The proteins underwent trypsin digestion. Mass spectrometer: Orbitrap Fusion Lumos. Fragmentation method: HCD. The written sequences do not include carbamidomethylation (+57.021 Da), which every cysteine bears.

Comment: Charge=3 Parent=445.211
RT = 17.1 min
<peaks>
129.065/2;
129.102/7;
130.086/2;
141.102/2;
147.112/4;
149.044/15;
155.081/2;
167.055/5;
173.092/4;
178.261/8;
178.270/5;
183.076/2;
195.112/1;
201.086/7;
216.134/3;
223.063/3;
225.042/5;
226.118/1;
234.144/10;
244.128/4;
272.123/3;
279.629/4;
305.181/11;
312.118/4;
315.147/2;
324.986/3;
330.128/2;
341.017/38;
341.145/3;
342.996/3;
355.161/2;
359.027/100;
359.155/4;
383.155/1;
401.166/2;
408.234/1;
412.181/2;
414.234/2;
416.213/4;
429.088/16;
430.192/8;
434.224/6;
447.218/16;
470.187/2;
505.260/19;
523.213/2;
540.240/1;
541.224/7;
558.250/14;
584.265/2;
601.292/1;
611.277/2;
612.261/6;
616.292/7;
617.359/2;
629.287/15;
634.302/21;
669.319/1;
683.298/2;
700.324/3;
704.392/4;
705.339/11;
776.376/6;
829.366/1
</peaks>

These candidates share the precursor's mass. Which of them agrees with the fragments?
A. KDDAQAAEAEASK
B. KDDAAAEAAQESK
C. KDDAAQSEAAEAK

Choice A (KDDAQAAEAEASK).

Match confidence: 99%
Fragment matches: 129.10 -> y1-H2O; 130.09 -> y1-NH3; 147.11 -> y1; 216.13 -> a2; 226.12 -> b2-H2O; 234.14 -> y2; 244.13 -> b2; 272.12 -> internal AAE; 279.63 -> b5++; 305.18 -> y3; 312.12 -> internal EAE-H2O; 315.15 -> b6++; 330.13 -> internal EAE; 341.15 -> b3-H2O; 359.16 -> b3; 401.17 -> internal AEAE; 412.18 -> b4-H2O; 416.21 -> y4-H2O; 430.19 -> b4; 434.22 -> y4; 505.26 -> y5; 540.24 -> b5-H2O; 541.22 -> b5-NH3; 558.25 -> b5; 601.29 -> a6; 611.28 -> b6-H2O; 612.26 -> b6-NH3; 616.29 -> y6-H2O; 629.29 -> b6; 634.30 -> y6; 683.30 -> b7-NH3; 700.32 -> b7; 705.34 -> y7; 776.38 -> y8; 829.37 -> b8